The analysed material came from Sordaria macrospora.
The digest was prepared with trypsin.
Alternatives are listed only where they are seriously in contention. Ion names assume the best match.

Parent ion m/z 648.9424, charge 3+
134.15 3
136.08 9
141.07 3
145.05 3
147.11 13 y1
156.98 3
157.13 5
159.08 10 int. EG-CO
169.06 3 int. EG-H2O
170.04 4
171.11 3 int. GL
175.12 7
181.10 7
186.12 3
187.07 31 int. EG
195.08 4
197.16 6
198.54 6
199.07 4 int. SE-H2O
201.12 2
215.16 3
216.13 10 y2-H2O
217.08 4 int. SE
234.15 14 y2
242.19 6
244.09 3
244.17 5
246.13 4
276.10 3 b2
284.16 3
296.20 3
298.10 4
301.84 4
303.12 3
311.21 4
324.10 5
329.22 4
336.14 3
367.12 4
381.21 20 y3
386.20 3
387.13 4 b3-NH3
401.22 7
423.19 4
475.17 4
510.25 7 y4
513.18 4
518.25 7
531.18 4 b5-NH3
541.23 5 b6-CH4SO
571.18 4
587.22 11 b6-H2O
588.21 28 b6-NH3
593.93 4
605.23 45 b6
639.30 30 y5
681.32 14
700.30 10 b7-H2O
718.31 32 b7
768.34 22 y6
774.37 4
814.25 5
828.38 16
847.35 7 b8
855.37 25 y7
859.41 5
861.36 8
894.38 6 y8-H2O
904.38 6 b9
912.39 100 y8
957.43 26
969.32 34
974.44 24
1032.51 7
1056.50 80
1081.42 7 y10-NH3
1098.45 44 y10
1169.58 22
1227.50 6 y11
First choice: QM[+15.9949]QSGGLEGEGSEEEFSK [high]
Elemental formula: C78H121N21O35S | Calculated monoisotopic mass: 1943.8055 Da | Backbone bonds with an ion: 13 of 17 | Source protein: PEX19 protein (SMACR_05585, A0A8S8ZGQ8) | Protein's organism: Sordaria macrospora | Precursor neutral mass: 1943.805 Da | Residues whose order the peaks leave open: Q1-M2, Q3-G6